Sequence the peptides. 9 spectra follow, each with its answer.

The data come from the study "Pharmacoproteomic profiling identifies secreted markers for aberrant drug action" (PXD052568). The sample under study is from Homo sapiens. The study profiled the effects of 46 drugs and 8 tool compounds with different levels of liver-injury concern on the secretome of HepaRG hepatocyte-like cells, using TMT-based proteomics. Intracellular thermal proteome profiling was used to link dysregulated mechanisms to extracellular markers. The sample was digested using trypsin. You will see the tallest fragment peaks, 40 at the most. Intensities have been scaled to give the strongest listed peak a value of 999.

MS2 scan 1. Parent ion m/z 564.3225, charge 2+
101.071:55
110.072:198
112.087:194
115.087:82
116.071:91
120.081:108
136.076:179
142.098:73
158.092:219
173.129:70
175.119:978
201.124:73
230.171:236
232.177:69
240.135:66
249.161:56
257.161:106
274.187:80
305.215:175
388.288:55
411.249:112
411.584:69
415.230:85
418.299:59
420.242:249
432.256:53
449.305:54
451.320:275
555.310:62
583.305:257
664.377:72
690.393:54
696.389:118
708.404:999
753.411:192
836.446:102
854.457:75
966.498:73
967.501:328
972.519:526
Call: (+304.21)-DYLGTVR (99%)
Precursor error: -0.2 ppm; Bonds covered: 6 of 6; Observed mass: 1126.630 Da
Peak identities:
112.087  imm. R-NH3
136.076  imm. Y
158.092  y1-NH3
173.129  internal-TV-CO
175.119  y1
201.124  internal-TV
257.161  y2-NH3
274.187  y2
305.215  intact tag
415.230  y4-NH3
420.242  b1
432.256  y4
583.305  b2
690.393  y6-H2O
696.389  b3
708.404  y6
753.411  b4
836.446  b5-H2O
854.457  b5

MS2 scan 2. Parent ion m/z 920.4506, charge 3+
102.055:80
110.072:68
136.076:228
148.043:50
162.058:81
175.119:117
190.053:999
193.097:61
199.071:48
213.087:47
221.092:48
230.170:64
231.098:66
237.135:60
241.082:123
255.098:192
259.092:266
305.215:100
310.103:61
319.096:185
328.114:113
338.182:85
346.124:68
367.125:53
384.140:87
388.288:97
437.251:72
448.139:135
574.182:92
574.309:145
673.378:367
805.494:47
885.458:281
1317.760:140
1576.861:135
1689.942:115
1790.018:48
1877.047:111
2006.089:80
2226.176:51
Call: (+42.01)-M(+15.99)EESGYESVLC(+57.02)VK(+304.21)PDVHVYR (99%)
Precursor error: +1.2 ppm; Bonds covered: 12 of 19; Observed mass: 2758.330 Da
Peak identities:
102.055  imm. E
110.072  imm. H
136.076  imm. Y
162.058  a1
175.119  y1
190.053  b1
193.097  internal-GY-CO
213.087  internal-PD
221.092  internal-GY
231.098  internal-EE-CO
237.135  internal-VH
241.082  internal-EE-H2O
255.098  b2-CH4SO
259.092  internal-EE
305.215  intact tag
319.096  b2
328.114  internal-EES-H2O
338.182  y2
346.124  internal-EES
384.140  b3-CH4SO
437.251  y3
448.139  b3
574.182  b5-H2O
574.309  y4
673.378  y5
805.494  internal-LC(+57.02)VK(+304.21)
885.458  y7
1317.760  y8
1576.861  y10
1689.942  y11

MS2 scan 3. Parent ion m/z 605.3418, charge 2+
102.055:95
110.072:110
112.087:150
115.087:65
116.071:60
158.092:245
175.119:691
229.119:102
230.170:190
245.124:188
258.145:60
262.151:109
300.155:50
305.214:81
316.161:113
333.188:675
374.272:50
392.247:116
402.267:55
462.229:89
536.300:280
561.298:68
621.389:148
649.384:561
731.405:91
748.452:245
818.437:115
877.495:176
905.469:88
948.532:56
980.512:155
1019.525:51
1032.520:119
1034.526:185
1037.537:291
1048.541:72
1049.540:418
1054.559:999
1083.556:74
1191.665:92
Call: (+304.21)-SSGIVEASR (99%)
Precursor error: +0.4 ppm; Bonds covered: 8 of 8; Observed mass: 1208.669 Da
Peak identities:
102.055  imm. E
112.087  imm. R-NH3
158.092  y1-NH3
175.119  y1
229.119  internal-VE
245.124  y2-NH3
258.145  internal-SGI
262.151  y2
300.155  internal-VEA
305.214  intact tag
316.161  y3-NH3
333.188  y3
392.247  b1
462.229  y4
536.300  b3
561.298  y5
621.389  a4
649.384  b4
731.405  y7
748.452  b5
818.437  y8
877.495  b6
948.532  b7

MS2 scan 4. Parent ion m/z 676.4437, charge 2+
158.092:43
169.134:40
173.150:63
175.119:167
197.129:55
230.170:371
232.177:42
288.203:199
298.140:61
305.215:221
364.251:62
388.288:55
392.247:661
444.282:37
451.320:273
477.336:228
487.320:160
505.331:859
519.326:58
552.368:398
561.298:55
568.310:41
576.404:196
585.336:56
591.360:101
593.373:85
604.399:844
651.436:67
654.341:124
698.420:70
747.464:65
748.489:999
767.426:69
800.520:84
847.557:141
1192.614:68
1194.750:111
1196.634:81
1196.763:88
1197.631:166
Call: (+304.21)-SIVPVTK(+304.21) (95%)
Precursor error: -0.2 ppm; Bonds covered: 6 of 6; Observed mass: 1350.873 Da
Peak identities:
169.134  internal-VP-CO
197.129  internal-VP
305.215  intact tag
364.251  a1
392.247  b1
451.320  y1
477.336  a2
487.320  b2-H2O
505.331  b2
552.368  y2
576.404  a3
604.399  b3
651.436  y3
748.489  y4
800.520  b5
847.557  y5

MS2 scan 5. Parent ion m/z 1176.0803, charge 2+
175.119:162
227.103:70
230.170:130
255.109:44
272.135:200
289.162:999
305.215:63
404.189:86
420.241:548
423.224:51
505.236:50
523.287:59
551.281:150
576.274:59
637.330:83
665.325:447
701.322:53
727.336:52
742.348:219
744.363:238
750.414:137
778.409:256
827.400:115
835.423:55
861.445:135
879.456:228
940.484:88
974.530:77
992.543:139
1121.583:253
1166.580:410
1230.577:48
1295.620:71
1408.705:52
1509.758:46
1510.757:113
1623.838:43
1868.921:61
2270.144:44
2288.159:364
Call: (+304.21)-DMNLTLEPEIM(+15.99)PAATDNR (99%)
Precursor error: -0.4 ppm; Bonds covered: 13 of 17; Observed mass: 2350.146 Da
Peak identities:
175.119  y1
227.103  internal-EP
272.135  y2-NH3
289.162  y2
305.215  intact tag
404.189  y3
420.241  b1
505.236  y4
523.287  a2
551.281  b2
576.274  y5
637.330  a3
665.325  b3
727.336  y7-NH3
744.363  y7
750.414  a4
778.409  b4
827.400  y8-CH4SO
861.445  b5-H2O
879.456  b5
940.484  y9-CH4SO
974.530  b6-H2O
992.543  b6
1121.583  b7
1166.580  y11-CH4SO
1230.577  y11
1295.620  y12-CH4SO
1408.705  y13-CH4SO
1509.758  y14-CH4SO

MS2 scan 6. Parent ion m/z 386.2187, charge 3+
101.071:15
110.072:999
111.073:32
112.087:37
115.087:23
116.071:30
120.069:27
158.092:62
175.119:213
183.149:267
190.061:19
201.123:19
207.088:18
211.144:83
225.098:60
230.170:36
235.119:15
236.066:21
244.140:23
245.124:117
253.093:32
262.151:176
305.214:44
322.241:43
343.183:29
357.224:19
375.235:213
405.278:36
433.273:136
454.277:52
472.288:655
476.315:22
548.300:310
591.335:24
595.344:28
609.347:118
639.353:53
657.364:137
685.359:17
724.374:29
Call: (+304.21)-QDHPISR (99%)
Precursor error: +1.9 ppm; Bonds covered: 6 of 6; Observed mass: 1155.634 Da
Peak identities:
101.071  imm. Q
110.072  imm. H
112.087  imm. R-NH3
158.092  y1-NH3
175.119  y1
183.149  internal-PI-CO
201.123  internal-IS
211.144  internal-PI
225.098  internal-DH-CO
235.119  internal-HP
244.140  y2-H2O
245.124  y2-NH3
253.093  internal-DH
262.151  y2
305.214  intact tag
343.183  b3++
357.224  y3-H2O
375.235  y3
405.278  a1
433.273  b1
454.277  y4-H2O
472.288  y4
548.300  b2
591.335  y5-H2O
609.347  y5
657.364  a3
685.359  b3
724.374  y6

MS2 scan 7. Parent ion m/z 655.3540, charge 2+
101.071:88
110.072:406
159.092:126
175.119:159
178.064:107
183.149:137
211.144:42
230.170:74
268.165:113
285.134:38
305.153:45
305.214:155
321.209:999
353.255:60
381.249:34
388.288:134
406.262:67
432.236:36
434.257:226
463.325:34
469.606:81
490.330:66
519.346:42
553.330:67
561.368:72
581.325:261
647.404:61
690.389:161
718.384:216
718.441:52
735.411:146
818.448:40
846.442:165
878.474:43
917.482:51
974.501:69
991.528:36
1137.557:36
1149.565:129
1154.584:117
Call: (+304.21)-TLQAC(+57.02)WAR (90%)
Precursor error: +0.1 ppm; Bonds covered: 6 of 7; Observed mass: 1308.693 Da
Peak identities:
101.071  imm. Q
159.092  imm. W
175.119  y1
305.214  intact tag
406.262  b1
432.236  y3
519.346  b2
647.404  b3
718.441  b4
878.474  b5

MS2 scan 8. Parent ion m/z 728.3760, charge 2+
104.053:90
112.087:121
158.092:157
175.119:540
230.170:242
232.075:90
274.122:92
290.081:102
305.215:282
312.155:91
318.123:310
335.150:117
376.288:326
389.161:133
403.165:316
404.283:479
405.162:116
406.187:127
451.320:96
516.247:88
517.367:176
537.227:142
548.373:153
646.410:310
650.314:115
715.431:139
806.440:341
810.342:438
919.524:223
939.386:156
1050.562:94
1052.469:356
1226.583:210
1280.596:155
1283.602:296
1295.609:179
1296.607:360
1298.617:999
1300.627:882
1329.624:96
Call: (+304.21)-VLEC(+57.02)LMAC(+57.02)R (99%)
Precursor error: +0.4 ppm; Bonds covered: 8 of 8; Observed mass: 1454.737 Da
Peak identities:
104.053  imm. M
112.087  imm. R-NH3
158.092  y1-NH3
175.119  y1
232.075  internal-AC(+57.02)
274.122  internal-C(+57.02)L
290.081  internal-EC(+57.02)
305.215  intact tag
318.123  y2-NH3
335.150  y2
376.288  a1
389.161  y3-NH3
403.165  internal-LEC(+57.02)
404.283  b1
405.162  internal-C(+57.02)LM
406.187  y3
516.247  internal-LEC(+57.02)L
517.367  b2
537.227  y4
646.410  b3
650.314  y5
806.440  b4
810.342  y6
919.524  b5
939.386  y7
1050.562  b6
1052.469  y8

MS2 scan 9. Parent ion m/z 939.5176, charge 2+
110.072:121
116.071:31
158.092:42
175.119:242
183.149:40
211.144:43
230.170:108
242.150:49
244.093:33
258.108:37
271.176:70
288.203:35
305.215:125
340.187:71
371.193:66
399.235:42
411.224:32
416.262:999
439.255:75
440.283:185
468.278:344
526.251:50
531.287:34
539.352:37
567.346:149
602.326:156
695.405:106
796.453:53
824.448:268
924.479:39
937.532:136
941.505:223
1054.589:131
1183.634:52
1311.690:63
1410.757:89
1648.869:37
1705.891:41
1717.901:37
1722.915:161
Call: (+304.21)-YVQELPLEADGALR (99%)
Precursor error: -0.7 ppm; Bonds covered: 10 of 13; Observed mass: 1877.021 Da
Peak identities:
158.092  y1-NH3
175.119  y1
183.149  internal-LP-CO
211.144  internal-LP
242.150  internal-GAL
244.093  internal-ADG
258.108  internal-QE
271.176  y2-NH3
288.203  y2
305.215  intact tag
340.187  internal-ELP
371.193  internal-QEL
399.235  y4-NH3
411.224  internal-PLEA
416.262  y4
440.283  a1
468.278  b1
526.251  internal-PLEAD
531.287  y5
539.352  a2
567.346  b2
602.326  y6
695.405  b3
796.453  a4
824.448  b4
924.479  y9-NH3
937.532  b5
941.505  y9
1054.589  y10
1183.634  y11
1311.690  y12
1410.757  y13